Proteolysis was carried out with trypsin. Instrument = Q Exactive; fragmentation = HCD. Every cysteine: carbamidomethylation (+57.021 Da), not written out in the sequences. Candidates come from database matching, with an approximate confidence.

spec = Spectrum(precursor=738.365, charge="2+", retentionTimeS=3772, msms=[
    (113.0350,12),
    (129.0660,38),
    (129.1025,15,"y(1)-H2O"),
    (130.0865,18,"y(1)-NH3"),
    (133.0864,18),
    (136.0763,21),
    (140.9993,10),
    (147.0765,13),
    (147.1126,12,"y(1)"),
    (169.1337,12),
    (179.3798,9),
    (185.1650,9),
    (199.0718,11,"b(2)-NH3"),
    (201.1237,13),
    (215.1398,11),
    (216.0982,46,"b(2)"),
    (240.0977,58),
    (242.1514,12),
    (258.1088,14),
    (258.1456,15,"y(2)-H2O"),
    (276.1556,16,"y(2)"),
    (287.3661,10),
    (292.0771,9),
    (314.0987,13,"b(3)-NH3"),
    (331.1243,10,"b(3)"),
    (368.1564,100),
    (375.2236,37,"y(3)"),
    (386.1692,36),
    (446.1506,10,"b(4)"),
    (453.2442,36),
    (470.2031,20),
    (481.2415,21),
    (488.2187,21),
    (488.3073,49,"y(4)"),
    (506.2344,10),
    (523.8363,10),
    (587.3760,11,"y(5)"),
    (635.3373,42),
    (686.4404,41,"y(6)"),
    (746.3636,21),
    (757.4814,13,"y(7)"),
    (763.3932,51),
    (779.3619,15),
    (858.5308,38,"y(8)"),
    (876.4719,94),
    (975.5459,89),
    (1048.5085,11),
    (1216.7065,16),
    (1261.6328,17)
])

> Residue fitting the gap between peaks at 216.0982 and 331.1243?
Between the peaks lies a gap of 115.0261, matching aspartate (D), for which the residue mass is 115.0269.

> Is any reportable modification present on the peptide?
Modifications to report: none.

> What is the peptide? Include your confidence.
TNDDGDTAVVIVEK
Estimated confidence: very strong

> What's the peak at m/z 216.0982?
The signal at m/z 216.0982 is annotated b(2): the first 2 residues (TN), charge 1+.

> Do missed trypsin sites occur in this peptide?
Zero.

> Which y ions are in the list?
y1, y2, y3, y4, y5, y6, y7 and y8.